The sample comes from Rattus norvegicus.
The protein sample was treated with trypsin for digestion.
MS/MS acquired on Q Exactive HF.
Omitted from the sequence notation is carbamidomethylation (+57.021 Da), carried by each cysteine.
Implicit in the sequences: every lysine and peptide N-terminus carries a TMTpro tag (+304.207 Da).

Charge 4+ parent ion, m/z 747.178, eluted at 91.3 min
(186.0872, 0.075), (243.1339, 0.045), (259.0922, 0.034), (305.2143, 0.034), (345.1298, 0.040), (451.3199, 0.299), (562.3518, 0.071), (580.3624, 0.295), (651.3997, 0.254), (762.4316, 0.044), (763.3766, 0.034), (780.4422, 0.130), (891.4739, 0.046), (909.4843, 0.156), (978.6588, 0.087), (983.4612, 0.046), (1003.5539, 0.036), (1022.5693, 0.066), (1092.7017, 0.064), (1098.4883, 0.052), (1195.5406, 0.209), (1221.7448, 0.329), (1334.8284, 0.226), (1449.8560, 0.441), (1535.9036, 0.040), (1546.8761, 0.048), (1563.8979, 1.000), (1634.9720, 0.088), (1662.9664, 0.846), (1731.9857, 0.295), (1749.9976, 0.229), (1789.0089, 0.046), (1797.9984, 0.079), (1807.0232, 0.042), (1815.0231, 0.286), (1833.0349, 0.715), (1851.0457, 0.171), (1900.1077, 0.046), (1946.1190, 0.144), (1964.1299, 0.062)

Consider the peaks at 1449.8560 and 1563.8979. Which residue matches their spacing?
Between the peaks lies a gap of 114.0419, matching asparagine (N), for which the residue mass is 114.0429.

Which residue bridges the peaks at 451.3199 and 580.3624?
The spacing of 129.0425 matches glutamate (E), whose residue mass is 129.0426.

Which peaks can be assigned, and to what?
- y1 +K, 451.32
- y2 +E, 580.36
- y3 +A, 651.40
- y4 +E, 780.44
- y5 +E, 909.48
- y6 +L, 1022.57
- b3 +KLQ, 978.66
- b4 +N, 1092.70
- b5 +E, 1221.74
- b6 +L, 1334.83
- b7 +D, 1449.86
- b8 +N, 1563.90
- b9 +V, 1662.97
- b10 +S, 1750.00
- b11 +T, 1851.05
- b12 +L, 1964.13
- y2-H2O, 562.35
- y4-H2O, 762.43
- y5-H2O, 891.47
- b8-NH3, 1546.88
- b10-H2O, 1731.99
- b11-H2O, 1833.03
- b12-H2O, 1946.12
- a8, 1535.90
- a9, 1634.97
- EL internal, 243.13
- EE internal, 259.09
- cleaved tag, 305.21

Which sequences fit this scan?
KLQNELDNVSTLLEEAEK
How sure: 99%

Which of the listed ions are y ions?
y1, y2, y3, y4, y5 and y6.

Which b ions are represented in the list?
b3, b4, b5, b6, b7, b8, b9, b10, b11 and b12.

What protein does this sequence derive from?
Myosin-10 (Myh10, Q9JLT0), residues 1284 to 1301.

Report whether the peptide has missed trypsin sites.
1 found, after K1.